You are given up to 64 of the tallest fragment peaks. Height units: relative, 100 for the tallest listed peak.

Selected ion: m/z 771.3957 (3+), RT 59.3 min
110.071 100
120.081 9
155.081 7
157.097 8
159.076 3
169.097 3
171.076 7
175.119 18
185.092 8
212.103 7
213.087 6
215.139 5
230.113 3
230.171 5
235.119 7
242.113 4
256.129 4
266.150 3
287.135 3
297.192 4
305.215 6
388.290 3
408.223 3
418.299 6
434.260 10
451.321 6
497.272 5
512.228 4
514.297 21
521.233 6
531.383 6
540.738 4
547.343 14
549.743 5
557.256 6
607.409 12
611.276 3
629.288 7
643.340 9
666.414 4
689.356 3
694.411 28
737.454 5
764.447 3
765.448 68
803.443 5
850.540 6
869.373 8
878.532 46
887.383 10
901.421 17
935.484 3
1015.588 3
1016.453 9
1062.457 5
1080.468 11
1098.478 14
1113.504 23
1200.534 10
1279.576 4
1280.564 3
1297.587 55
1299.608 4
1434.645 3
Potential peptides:
- [+304.2071]-ELFALHPSPDEEEPIER [very high, 99%]
Molecular formula: C97[13C]7H159N23[15N]2O34 | Theoretical neutral mass: 2311.1657 Da | Intensity explained: 73% | Bonds covered: 13 of 16 | Protein's organism: Homo sapiens
Peak assignments: Imm-H = 110.071, b4 = 765.448, y11 = 1297.587, b5 = 878.532, b3 = 694.411, y9 = 1113.504, y4 = 514.297, y1 = 175.119, y7 = 901.421, b2 = 547.343, y10 = 1200.534, b1 = 434.260, y5 = 643.340, Imm-F = 120.081, y8 = 1016.453, internal PS = 185.092, internal PS-28 = 157.097, internal HP = 235.119, cleaved tag = 305.215, y9^2+ = 557.256, internal PD = 213.087, a5 = 850.540, a4 = 737.454, y4-17 = 497.272, y11-18 = 1279.576, a3 = 666.414, y2-17 = 287.135, y12 = 1434.645, b6 = 1015.588, y11-17 = 1280.564

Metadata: Derived from Homo sapiens. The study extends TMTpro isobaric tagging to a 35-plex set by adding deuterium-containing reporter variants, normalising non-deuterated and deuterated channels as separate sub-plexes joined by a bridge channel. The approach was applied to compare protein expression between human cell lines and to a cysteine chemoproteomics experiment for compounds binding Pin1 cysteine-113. The sample: material: cells. Peptides were produced with trypsin as the protease. Note that fragmentation was by HCD.